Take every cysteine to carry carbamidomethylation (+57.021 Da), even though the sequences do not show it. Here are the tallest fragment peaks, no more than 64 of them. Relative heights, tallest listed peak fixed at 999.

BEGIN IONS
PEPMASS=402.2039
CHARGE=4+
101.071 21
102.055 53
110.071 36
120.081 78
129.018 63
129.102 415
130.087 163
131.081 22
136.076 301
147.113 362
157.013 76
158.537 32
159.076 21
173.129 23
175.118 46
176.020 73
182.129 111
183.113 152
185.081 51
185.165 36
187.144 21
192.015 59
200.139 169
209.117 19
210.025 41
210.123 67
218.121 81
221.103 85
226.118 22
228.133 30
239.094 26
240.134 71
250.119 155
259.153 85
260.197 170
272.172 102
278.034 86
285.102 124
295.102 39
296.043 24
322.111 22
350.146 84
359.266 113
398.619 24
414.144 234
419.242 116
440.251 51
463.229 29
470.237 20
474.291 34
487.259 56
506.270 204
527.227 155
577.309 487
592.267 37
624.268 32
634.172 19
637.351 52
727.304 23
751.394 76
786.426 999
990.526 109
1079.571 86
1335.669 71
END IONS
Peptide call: M[Oxidation]HELAEKNYDVIK 0.99
Mods: oxidation on M1
Molecular formula: C70H112N18O23S
Mass error: -0.2 ppm
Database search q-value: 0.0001
Protein's organism: Escherichia coli
Observed mass: 1604.786 Da
Identified fragments: 102.055: imm E, 110.071: imm H, 129.102: y(1)-18, 130.087: y(1)-17, 136.076: imm Y, 147.113: y(1), 221.103: b(2)-64, 260.197: y(2), 285.102: b(2), 350.146: b(3)-64, 359.266: y(3), 414.144: b(3), 440.251: y(7)^2+, 463.229: b(4)-64, 474.291: y(4), 527.227: b(4), 624.268: b(10)^2+, 637.351: y(5), 727.304: b(6), 751.394: y(6), 990.526: y(8)-18, 1079.571: y(9)

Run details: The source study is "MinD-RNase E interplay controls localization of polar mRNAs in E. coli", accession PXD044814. Sample: Escherichia coli. Experimental condition: strain: chi1488 (minicell-producing); material: minicells (cell poles); extract: anti-GFP pull-down of MS2-GFP-bound RNA, on-bead tryptic digest. Digestion of the proteins employed trypsin. Measurements were performed with Q Exactive Plus as the instrument. Multiply charged fragments may be listed at their singly charged m/z, since the data were charge-deconvoluted.